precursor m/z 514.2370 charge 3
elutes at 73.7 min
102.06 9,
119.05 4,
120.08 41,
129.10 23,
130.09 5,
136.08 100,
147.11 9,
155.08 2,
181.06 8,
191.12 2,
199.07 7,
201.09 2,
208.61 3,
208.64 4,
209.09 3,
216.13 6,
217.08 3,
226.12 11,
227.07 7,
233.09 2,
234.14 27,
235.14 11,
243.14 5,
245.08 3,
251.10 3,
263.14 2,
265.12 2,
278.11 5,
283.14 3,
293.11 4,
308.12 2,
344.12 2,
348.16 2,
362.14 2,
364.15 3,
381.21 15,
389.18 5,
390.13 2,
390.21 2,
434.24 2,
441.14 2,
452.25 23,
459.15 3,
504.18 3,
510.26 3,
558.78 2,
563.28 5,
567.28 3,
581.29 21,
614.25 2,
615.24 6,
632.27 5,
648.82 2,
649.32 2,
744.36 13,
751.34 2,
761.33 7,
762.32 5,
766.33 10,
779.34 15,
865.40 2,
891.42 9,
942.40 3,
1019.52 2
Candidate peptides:
* EDYNKFYEAFSK [near certain, 99%]
Mods: none; Theoretical neutral mass: 1539.6882 Da; Precursor error: +0.6 ppm; Backbone bonds with an ion: 10 of 11; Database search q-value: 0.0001; Precursor neutral mass: 1539.689 Da; Stretches of unproven order: E1-D2
Peak identities:
136.08	Y immonium
120.08	F immonium
234.14	y2
452.25	y4
129.10	y1-H2O
581.29	y5
779.34	b6-H2O
381.21	y3
744.36	y6
147.11	y1
102.06	a1
891.42	y7
227.07	b2-H2O
216.13	y2-H2O
130.09	y1-NH3
563.28	y5-H2O
278.11	internal YN
243.14	internal NK
632.27	b5-H2O
293.11	internal YE
510.26	y8 2+
567.28	y9 2+
364.15	internal YEA
217.08	a2
504.18	b4-H2O
245.08	b2
942.40	b7-H2O
558.78	y9-NH3 2+
201.09	internal EA
265.12	internal YE-CO
390.21	internal NKF
1019.52	y8
390.13	b3-H2O
348.16	internal EAF
434.24	y4-H2O

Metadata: Sample source (organism): Arabidopsis thaliana. Sample conditions: strain: Columbia-0; genotype: wild type. Digestion was done with trypsin. Which instrument and fragmentation? Q Exactive HF and HCD.